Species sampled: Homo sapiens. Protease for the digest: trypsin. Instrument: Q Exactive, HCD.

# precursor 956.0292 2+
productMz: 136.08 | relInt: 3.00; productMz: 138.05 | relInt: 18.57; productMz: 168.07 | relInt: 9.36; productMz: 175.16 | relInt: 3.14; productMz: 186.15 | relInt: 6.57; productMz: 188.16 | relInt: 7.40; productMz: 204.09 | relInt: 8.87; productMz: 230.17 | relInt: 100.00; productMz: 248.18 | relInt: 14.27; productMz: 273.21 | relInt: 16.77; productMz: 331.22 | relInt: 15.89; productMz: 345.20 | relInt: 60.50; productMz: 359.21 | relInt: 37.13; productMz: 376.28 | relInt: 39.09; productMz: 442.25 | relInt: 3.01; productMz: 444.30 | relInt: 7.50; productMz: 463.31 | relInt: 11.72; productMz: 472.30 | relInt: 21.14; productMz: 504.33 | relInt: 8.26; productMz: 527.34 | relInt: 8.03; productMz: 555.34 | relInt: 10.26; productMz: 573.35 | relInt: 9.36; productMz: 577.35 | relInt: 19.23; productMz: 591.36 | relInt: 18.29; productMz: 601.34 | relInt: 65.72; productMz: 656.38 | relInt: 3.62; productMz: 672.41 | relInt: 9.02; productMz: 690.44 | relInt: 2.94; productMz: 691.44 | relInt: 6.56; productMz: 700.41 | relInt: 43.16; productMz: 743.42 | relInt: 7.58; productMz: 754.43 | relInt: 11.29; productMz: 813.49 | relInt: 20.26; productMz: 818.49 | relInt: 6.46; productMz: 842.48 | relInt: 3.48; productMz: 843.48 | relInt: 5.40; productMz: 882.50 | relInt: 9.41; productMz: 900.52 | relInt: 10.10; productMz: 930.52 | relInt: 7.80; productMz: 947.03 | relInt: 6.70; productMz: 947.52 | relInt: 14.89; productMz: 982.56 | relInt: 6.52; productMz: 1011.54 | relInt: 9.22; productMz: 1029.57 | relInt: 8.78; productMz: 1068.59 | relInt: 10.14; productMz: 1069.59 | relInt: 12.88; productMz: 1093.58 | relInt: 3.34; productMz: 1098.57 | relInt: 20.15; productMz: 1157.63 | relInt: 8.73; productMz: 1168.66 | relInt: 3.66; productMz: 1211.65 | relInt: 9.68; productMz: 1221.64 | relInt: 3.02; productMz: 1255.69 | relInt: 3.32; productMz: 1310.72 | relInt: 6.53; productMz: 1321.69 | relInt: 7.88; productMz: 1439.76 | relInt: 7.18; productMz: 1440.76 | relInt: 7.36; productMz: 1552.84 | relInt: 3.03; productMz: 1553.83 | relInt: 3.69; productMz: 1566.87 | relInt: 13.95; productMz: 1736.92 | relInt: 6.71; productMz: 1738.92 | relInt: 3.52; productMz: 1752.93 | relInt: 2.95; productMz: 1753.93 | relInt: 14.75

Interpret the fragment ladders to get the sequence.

The uncharged mass of the precursor at m/z 956.0292 (2+) is 1910.044 Da.

Start at 19.018 (water plus a proton) and follow the y series from the C-terminus:
y1 376.28: +357.26 = K(+229.16)
y2 504.33: +128.05 = Q
y3 591.36: +87.03 = S
y4 754.43: +163.07 = Y
y5 882.50: +128.07 = Q
y6 1011.54: +129.04 = E
y7 1098.57: +87.03 = S
y8 1211.65: +113.08 = L/I
y9 1310.72: +99.07 = V
y10 1439.76: +129.04 = E
y11 1552.84: +113.08 = L/I
Final y -> MH+: 358.21 = E with the terminal +229.16

b ladder as read from the N-terminus, with a proton (1.007) as the base:
b1 359.21: +358.20 = E with the terminal +229.16
b2 472.30: +113.09 = L/I
b3 601.34: +129.04 = E
b4 700.41: +99.07 = V
b5 813.49: +113.08 = L/I
b6 900.52: +87.03 = S
b7 1029.57: +129.05 = E
b8 1157.63: +128.06 = Q

(tmt)-ELEVLSEQYSQK(tmt), calculated mass 1910.040 Da, is the peptide that was matched. The ladders do not distinguish L from I.

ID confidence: very high, 99%
Peak annotations: Imm-Y at 136.08 | whole tag at 230.17 | a1 at 331.22 | b1 at 359.21 | y1 at 376.28 | a2 at 444.30 | b2 at 472.30 | y2 at 504.33 | a3 at 573.35 | y3 at 591.36 | b3 at 601.34 | a4 at 672.41 | b4 at 700.41 | y4 at 754.43 | b5 at 813.49 | y5 at 882.50 | b6 at 900.52 | precursor-H2O^2+ at 947.03 | precursor-NH3^2+ at 947.52 | y6 at 1011.54 | b7 at 1029.57 | y7 at 1098.57 | b8 at 1157.63 | y8 at 1211.65 | y9 at 1310.72 | y10 at 1439.76 | y10 iso1 at 1440.76 | y11 at 1552.84